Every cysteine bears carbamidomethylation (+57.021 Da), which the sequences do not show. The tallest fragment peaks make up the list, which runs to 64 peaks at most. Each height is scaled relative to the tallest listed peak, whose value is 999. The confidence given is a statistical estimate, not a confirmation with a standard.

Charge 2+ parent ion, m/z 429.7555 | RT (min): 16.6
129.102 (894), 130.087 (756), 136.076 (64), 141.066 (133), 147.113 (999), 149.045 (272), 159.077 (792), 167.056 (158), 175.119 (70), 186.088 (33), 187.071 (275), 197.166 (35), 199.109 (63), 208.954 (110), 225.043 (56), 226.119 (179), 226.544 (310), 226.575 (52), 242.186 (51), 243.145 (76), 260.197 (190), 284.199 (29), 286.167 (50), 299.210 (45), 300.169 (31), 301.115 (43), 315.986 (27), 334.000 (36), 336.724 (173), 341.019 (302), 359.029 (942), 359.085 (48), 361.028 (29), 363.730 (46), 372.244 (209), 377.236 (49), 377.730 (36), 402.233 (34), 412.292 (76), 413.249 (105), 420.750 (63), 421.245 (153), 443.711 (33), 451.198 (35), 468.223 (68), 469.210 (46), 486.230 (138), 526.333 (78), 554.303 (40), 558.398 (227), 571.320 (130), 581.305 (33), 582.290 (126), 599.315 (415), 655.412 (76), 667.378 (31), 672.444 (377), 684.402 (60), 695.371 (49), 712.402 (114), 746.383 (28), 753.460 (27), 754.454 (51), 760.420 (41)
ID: DANKGLIK (50%) / DANKGIIK (50%)
Neutral mass: 857.496 Da
Annotated peaks under the best match:
129.102 y1-H2O+
130.087 y1-NH3+
147.113 y1+
159.077 a2+
186.088 int AN
187.071 b2+
242.186 y2-H2O+
243.145 int NK
260.197 y2+
284.199 int GLI
299.210 int KGL
300.169 int NKG
301.115 b3+
336.724 y6++
363.730 y7-NH3++
372.244 y7++
412.292 y4-H2O+
413.249 int NKGL
420.750 parent-H2O++
421.245 parent-NH3++
468.223 b5-H2O+
469.210 b5-NH3+
486.230 b5+
558.398 y5+
571.320 a6+
581.305 b6-H2O+
582.290 b6-NH3+
599.315 b6+
655.412 y6-NH3+
672.444 y6+
684.402 a7+
695.371 b7-NH3+
712.402 b7+

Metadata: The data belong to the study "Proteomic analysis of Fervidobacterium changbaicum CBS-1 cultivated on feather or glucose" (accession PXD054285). organism=Fervidobacterium changbaicum. Recorded for this sample: strain: CBS-1; genome: CP026721. For digestion, trypsin was used. The mass spectrometer was Orbitrap Exploris 480.